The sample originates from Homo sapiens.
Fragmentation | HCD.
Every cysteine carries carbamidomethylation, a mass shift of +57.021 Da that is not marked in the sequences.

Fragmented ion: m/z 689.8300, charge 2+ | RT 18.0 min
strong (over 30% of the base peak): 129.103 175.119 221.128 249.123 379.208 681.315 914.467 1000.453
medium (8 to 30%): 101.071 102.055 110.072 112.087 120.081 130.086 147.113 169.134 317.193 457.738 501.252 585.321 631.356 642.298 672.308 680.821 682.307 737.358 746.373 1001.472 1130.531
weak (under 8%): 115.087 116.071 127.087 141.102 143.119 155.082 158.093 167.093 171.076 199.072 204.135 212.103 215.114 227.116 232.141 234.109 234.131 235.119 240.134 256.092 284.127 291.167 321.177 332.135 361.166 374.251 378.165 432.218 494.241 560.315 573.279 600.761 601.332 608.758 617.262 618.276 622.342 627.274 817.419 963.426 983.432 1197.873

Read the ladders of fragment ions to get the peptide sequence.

Precursor m/z 689.8300 at 2+ works out to 1377.645 Da neutral mass.

y series from the C-terminal end, starting value H2O + H+ (19.018):
y1 175.119: +156.101 = R
y3 317.193: +142.074 = a mass that would fit A + A
y4 432.218: +115.025 = D
y5 560.315: +128.097 = K
y6 631.356: +71.041 = A
y7 746.373: +115.017 = D
y8 817.419: +71.046 = A
y9 914.467: +97.048 = P
y11 1130.531: +216.064 = possibly D + T, or E + S
From the end of the y ladder to the whole peptide (MH+): 248.12 = possibly F + T

b fragments, read from the N-terminus, starting with one proton (1.007):
b2 249.123: +248.116 = possibly F + T
b3 378.165: +129.042 = E

Between the cleavages of b 378.165 and y 914.467, by the precursor mass: 87.03 = S

That gives [248.116 Da]ESPADAKD[142.074 Da]R; these steps do not settle the rest.

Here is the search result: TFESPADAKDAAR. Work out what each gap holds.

TF accounts for the 248.116 gap (calc. 248.116).
AA accounts for the 142.074 gap (calc. 142.074).
Whole peptide: calculated 1377.652 Da, measured 1377.645.

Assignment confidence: fairly confident
Fragment matches:
| m/z | ion |
|---|---|
| 102.055 | E immonium |
| 112.087 | R-NH3 immonium |
| 120.081 | F immonium |
| 158.093 | y1-NH3 |
| 175.119 | y1 |
| 221.128 | a2 |
| 249.123 | b2 |
| 317.193 | y3 |
| 378.165 | b3 |
| 432.218 | y4 |
| 457.738 | y9++ |
| 501.252 | y10++ |
| 560.315 | y5 |
| 631.356 | y6 |
| 680.821 | parent-H2O++ |
| 681.315 | parent-NH3++ |
| 746.373 | y7 |
| 817.419 | y8 |
| 914.467 | y9 |
| 1130.531 | y11 |